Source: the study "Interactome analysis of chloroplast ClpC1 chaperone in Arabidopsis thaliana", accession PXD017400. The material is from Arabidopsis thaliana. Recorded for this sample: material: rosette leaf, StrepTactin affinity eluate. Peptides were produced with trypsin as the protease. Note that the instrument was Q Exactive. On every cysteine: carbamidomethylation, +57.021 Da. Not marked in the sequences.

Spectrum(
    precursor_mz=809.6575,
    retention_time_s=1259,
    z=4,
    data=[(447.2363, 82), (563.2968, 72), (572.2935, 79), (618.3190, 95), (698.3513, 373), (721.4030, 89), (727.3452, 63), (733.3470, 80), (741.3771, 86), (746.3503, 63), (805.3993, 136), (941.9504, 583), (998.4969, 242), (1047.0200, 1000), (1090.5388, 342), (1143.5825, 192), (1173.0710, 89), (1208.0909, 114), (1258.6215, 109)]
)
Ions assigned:
- y5, 618.32
- y6, 733.35
- y13^2, 741.38
- y17^2, 941.95
- y18^2, 998.50
- y19^2, 1047.02
- y19^3, 698.35
- y20^2, 1090.54
- y22^3, 805.40
- b6, 721.40
- b10, 1143.58
- b10^2, 572.29
Possible sequences:
- KNEIHVTAYSPLGSQEGGRDLIHDQTVDR, probability 90%
Mods: none | Elemental formula: C137H219N43O48 | Calculated mass: 3234.6018 Da | Matched intensity: 85% | Bond coverage: 9 of 28 | Precursor neutral mass: 3234.601 Da